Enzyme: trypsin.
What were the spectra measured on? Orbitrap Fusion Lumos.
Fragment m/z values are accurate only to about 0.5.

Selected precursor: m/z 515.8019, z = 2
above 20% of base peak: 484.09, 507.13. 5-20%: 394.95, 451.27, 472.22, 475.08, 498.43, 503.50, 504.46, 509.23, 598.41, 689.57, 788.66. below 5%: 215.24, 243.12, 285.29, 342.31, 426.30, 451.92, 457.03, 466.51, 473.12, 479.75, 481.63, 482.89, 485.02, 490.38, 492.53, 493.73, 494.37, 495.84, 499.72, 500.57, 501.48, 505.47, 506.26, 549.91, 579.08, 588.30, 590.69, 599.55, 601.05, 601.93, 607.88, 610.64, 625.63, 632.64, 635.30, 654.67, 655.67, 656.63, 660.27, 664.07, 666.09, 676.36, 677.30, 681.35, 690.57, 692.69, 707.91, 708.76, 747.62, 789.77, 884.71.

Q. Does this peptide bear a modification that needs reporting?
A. Yes. Mods: oxidation on M8.

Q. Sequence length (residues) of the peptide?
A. A total of 9 residues.

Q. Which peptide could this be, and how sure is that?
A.
1) ELVGKPLM(+15.99)K 99%

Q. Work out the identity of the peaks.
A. {"507.13": "prec-H2O(2+)", "689.57": "y6", "504.46": "y4", "394.95": "y7(2+)", "788.66": "y7", "690.57": "y6 isotope", "789.77": "y7 isotope", "243.12": "b2", "215.24": "a2", "505.47": "y4 isotope", "632.64": "y5"}

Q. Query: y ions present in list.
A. y4, y5, y6 and y7.

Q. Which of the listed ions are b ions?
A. b2.

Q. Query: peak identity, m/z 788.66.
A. The ion observed at m/z 788.66 is y7. It represents the last 7 residues (VGKPLMK), charge 1+.

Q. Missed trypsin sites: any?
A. It has none.